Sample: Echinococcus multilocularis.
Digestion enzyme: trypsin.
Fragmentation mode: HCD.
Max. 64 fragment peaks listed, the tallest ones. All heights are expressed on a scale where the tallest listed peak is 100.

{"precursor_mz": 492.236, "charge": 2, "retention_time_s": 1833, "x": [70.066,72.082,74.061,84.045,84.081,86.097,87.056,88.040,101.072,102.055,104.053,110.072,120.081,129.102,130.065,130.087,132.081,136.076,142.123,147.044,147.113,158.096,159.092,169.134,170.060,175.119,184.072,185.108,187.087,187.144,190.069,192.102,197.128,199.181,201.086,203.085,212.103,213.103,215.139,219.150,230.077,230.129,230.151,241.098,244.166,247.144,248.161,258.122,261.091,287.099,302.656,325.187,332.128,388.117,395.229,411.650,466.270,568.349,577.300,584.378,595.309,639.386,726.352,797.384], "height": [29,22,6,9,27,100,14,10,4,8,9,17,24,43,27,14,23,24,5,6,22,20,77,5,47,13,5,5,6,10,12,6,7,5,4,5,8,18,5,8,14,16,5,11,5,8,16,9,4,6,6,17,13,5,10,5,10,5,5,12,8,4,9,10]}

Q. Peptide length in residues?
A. Residues: 8.

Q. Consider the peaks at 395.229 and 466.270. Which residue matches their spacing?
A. The gap comes to 71.041. The residue that fits is alanine (A), residue mass 71.037.

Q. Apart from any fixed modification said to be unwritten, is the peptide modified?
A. Negative.

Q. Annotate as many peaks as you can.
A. y1 +K 147.113 | y2 +T 248.161 | y3 +F 395.229 | y4 +A 466.270 | y5 +E 595.309 | y6 +M 726.352 | y7 +A 797.384 | b2 +WA 258.122 | y1-H2O 129.102 | y1-NH3 130.087 | y2-H2O 230.151 | y5-H2O 577.300 | a2 230.129 | internal AME 332.128 | T immonium 74.061 | E-H2O immonium 84.045 | K-NH3 immonium 84.081 | E immonium 102.055 | M immonium 104.053 | F immonium 120.081 | W immonium 159.092

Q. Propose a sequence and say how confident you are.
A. WAMEAFTK
Match confidence: 99%

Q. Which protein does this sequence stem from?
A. Endophilin A3 (EmuJ_001064500, A0A068YLA3), residues 212 to 219.

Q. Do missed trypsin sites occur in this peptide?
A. Zero missed sites.